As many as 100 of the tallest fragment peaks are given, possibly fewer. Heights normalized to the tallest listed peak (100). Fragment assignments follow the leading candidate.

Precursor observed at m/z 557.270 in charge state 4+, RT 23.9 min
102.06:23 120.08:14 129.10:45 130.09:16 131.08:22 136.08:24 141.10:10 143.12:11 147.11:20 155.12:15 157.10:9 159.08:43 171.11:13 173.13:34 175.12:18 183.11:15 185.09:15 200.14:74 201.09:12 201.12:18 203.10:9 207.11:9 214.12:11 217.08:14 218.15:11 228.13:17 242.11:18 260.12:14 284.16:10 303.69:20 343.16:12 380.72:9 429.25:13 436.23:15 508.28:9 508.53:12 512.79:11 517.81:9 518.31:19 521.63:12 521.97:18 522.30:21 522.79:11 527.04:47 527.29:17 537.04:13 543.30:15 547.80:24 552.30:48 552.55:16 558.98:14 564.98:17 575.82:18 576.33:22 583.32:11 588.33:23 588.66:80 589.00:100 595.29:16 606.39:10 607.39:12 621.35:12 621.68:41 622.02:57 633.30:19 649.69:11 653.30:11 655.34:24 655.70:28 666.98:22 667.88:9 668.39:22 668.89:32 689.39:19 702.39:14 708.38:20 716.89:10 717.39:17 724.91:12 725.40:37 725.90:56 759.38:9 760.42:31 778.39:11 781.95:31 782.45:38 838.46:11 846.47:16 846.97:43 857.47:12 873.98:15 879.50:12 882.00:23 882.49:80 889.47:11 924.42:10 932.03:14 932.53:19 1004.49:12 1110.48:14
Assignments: 102.06 is immonium E | 129.10 is y1-H2O | 130.09 is y1-NH3 | 147.11 is y1 | 200.14 is a2 | 201.12 is y2-NH3 | 218.15 is y2 | 228.13 is b2 | 380.72 is y7^2 | 436.23 is y8-H2O^2 | 633.30 is y18^3 | 653.30 is y12^2 | 666.98 is y19^3 | 759.38 is y14^2 | 760.42 is y7 | 889.47 is y8 | 1004.49 is y9
Matches:
  NITDAGHLVDDADEGEDKIAK	90%
Calculated monoisotopic mass: 2225.0448 Da | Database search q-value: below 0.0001 | Protein: Cysteine--tRNA ligase (cysS, F0RGD0) | Position in protein: 73-93 | Protein's organism: Cellulophaga lytica | Observed mass: 2225.051 Da

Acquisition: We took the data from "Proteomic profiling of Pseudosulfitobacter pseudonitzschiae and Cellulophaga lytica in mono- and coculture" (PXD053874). Organisms in this study: Cellulophaga lytica and Pseudosulfitobacter pseudonitzschiae. Experimental condition: material: cells from agar colonies; medium: RMAR agar (1.2% agar). Proteins were subjected to digestion with trypsin. The peptide ions were fragmented by HCD; the mass spectrometer was Orbitrap Exploris 480.